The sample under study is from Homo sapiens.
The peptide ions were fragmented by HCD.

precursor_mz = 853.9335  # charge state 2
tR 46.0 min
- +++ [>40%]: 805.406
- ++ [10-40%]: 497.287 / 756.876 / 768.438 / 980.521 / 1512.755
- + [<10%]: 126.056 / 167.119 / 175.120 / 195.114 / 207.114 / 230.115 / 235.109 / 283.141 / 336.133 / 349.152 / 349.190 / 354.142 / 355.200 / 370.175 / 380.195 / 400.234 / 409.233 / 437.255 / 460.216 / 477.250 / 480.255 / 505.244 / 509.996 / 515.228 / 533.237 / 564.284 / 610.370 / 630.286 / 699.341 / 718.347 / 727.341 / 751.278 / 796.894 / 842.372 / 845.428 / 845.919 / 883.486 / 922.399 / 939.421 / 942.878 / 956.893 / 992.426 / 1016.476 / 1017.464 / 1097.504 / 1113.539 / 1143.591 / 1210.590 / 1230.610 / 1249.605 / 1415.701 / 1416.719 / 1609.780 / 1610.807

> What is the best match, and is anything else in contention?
{"PPPGQSYPDSALPPQR": "99%"}

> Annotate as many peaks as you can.
y15++ (805.406), y4 (497.287), y9 (980.521), y14 (1512.755), y7 (768.438), y14++ (756.876), b9 (939.421), y11 (1230.610), b12 (1210.590), b2 (195.114), y4-NH3 (480.255), internal PGQ (283.141), y1 (175.120), b9-NH3 (922.399), y10 (1143.591), a2 (167.119), internal PPGQ (380.195), parent-NH3++ (845.428), b5 (477.250), internal PGQSY (533.237), y3 (400.234), y15-NH3++ (796.894), y5 (610.370), b4 (349.190), y15 (1609.780), y13 (1415.701), y8 (883.486), y13-H2O++ (699.341), b7 (727.341), b5-NH3 (460.216), internal PGQS (370.175), b11 (1097.504), b6 (564.284)

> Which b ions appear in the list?
b2, b4, b5, b6, b7, b9, b11 and b12.

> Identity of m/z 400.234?
m/z 400.234 corresponds to y3, i.e. the last 3 residues (PQR), charge 1+.

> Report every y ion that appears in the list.
y1, y3, y4, y5, y7, y8, y9, y10, y11, y13, y14 and y15.

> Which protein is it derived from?
cTAGE family member 15 (CTAGE15, A4D2H0), residues 610 to 625; it is shared, with other genes numbering 3.